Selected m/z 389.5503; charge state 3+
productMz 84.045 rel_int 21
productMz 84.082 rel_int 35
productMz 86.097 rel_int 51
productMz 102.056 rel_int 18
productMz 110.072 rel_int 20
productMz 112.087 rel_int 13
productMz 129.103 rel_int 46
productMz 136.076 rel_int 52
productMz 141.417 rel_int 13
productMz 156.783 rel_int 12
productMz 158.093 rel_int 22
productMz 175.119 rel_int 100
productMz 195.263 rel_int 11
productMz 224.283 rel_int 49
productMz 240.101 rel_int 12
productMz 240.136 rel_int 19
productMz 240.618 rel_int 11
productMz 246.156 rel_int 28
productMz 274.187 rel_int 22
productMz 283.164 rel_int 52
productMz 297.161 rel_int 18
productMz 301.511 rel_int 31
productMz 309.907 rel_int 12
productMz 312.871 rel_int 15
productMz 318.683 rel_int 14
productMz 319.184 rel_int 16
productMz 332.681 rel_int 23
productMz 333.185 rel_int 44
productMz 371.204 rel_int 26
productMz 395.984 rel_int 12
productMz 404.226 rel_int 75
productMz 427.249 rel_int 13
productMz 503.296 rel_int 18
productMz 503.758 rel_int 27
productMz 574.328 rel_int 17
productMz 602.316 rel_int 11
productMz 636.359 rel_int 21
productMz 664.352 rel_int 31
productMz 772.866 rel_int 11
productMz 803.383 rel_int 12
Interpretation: HREGLAVAGTR
Reliability: 0.99
Precursor mass error: -2.2 ppm
Matched intensity: 48%
Organism: Streptomyces peucetius
Measured neutral mass: 1165.629 Da
Residues the ladder does not order: H1-G4, G9-T10
Peak identities:
| m/z | ion |
|---|---|
| 175.119 | y1 |
| 404.226 | y4 |
| 86.097 | Imm-L/I |
| 333.185 | y3 |
| 664.352 | b6 |
| 332.681 | b6^2+ |
| 158.093 | y1-17 |
| 84.045 | Imm-E-18 |
| 636.359 | a6 |
| 110.072 | Imm-H |
| 297.161 | b5^2+ |
| 102.056 | Imm-E |
| 503.296 | y5 |
| 574.328 | y6 |
| 112.087 | Imm-R-17 |
| 240.618 | b4^2+ |

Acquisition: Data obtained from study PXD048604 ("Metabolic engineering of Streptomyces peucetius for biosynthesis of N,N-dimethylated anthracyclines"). The sample analysed here came from Streptomyces peucetius subsp. caesius. Protein digestion was performed with trypsin. Instrument = Q Exactive HF; fragmentation = HCD.